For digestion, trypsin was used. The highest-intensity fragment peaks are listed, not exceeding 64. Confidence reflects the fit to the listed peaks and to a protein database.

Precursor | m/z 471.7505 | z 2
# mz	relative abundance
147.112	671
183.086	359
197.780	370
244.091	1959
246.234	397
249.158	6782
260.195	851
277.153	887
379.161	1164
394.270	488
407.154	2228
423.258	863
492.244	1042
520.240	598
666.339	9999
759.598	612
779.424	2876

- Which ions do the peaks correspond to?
  y1 +K 147.11
y2 +L 260.20
y3 +Y 423.26
y5 +DQ 666.34
y6 +I 779.42
b2 +YI 277.15
b4 +DQ 520.24
a2 249.16
a4 492.24
int DQ 244.09
int DQY 407.15

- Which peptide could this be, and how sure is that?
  {"YIDQYLK": "fairly high, 95%"}

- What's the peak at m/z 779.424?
  The m/z 779.424 peak is y6, meaning the last 6 residues (IDQYLK), charge 1+.